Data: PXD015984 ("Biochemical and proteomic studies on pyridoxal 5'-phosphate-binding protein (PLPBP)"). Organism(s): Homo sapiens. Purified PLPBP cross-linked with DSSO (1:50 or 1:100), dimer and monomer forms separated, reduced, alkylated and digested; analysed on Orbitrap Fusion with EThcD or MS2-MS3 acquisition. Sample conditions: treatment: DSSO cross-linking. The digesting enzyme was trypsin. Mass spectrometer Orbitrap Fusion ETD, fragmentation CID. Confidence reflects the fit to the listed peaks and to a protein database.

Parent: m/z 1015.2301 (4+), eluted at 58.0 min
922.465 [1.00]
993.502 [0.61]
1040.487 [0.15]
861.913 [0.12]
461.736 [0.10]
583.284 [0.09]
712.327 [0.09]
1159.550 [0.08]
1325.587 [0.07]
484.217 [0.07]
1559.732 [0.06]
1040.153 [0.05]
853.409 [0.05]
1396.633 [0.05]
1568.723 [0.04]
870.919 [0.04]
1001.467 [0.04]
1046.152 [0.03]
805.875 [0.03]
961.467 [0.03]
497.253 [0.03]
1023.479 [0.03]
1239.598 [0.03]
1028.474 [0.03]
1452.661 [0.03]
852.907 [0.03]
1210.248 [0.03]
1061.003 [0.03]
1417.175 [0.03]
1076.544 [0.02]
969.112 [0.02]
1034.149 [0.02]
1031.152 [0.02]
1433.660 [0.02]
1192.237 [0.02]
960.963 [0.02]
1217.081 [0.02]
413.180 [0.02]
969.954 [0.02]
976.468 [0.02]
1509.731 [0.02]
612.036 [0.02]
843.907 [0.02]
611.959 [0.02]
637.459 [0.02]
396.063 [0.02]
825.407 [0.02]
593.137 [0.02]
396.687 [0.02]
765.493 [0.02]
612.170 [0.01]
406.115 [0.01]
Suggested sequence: GSDSHIYNVHYTMSINGK(lac)LQDGSMEIDAGNNLETFK
Confidence in the match: 30%
Observed mass: 4056.891 Da
Interpreted peaks: y8 2+ (461.736), y9 2+ (497.253), y8 (922.465), y9-NH3 (976.468), y9 (993.502), b20 2+ (1159.550), y31 3+ (1192.237), y14 (1568.723)